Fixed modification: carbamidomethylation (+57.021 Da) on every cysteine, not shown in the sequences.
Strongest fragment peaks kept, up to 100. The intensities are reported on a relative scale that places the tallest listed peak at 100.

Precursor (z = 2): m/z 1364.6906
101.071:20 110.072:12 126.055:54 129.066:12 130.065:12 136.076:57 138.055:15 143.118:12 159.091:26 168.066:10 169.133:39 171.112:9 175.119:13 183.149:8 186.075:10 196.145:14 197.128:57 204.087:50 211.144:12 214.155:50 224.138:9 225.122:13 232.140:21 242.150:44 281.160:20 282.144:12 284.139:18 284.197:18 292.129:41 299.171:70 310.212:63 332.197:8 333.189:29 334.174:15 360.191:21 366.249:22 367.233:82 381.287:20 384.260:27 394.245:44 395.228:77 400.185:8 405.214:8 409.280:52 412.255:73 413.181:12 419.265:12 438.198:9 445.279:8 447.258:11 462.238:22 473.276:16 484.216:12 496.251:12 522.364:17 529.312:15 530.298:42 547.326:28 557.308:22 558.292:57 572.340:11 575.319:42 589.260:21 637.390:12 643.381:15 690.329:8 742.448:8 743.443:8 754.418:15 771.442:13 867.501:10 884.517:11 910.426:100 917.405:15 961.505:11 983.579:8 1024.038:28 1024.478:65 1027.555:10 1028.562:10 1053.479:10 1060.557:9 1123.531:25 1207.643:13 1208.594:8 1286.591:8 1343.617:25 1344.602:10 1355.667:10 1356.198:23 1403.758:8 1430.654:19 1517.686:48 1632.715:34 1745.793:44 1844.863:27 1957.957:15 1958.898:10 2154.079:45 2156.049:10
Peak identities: y1 +R at 175.119; y2 +G at 232.140; y3 +T at 333.189; y4 +Y at 496.251; y6 +PN[HexNAc] at 910.426; y7 +N at 1024.478; y8 +V at 1123.531; y9 +Y at 1286.591; y10 +G at 1343.617; y11 +S at 1430.654; y12 +S at 1517.686; y13 +D at 1632.715; y14 +I at 1745.793; y15 +V at 1844.863; y16 +L at 1957.957; y18 +PV at 2154.079; b2 +QI at 242.150; b3 +G at 299.171; b4 +L at 412.255; b5 +Y at 575.319; b7 +PV at 771.442; b8 +L at 884.517; b2-H2O at 224.138; b2-NH3 at 225.122; b3-H2O at 281.160; b3-NH3 at 282.144; b4-H2O at 394.245; b4-NH3 at 395.228; b5-H2O at 557.308; b5-NH3 at 558.292; b7-NH3 at 754.418; b8-NH3 at 867.501; a1 at 101.071; a2 at 214.155; a4 at 384.260; a5 at 547.326; a7 at 743.443; int. IG-CO at 143.118; int. PV-CO at 169.133; int. IG at 171.112; int. PV at 197.128; int. IGL at 284.197; int. PVL at 310.212; int. GLY at 334.174; int. YPV at 360.191; int. PVLV at 409.280; int. IGLY at 447.258; int. LYPV at 473.276; int. PVLVI at 522.364; int. PVLVID at 637.390; Imm-Y at 136.076
Peptide call: QIGLYPVLVIDSSGYVNPN[HexNAc]YTGR
Estimated confidence: very likely
Modified residues: an N-acetylhexosamine on N19
Formula: C123H190N30O40
Precursor error: -3.3 ppm
Measured neutral mass: 2727.367 Da
Residues whose order the peaks leave open: Q1-I2, P6-V7, P18-N19

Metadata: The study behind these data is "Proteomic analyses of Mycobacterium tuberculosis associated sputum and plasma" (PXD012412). The study covers Mycobacterium tuberculosis and Homo sapiens. Proteomic survey of sputum and blood plasma from people with active tuberculosis, latent tuberculosis and healthy individuals, aiming to find biomarkers that distinguish infection outcomes. Proteins digested by filter-aided sample preparation (FASP) with trypsin; shotgun LC-MS/MS on an Ultimate 3000 nano-LC coupled to a Q Exactive mass spectrometer, data-dependent acquisition. Sample conditions: extract: FASP tryptic digest. The peptides result from digestion with trypsin. The fragmentation method was HCD, and the measurements were made on Q Exactive.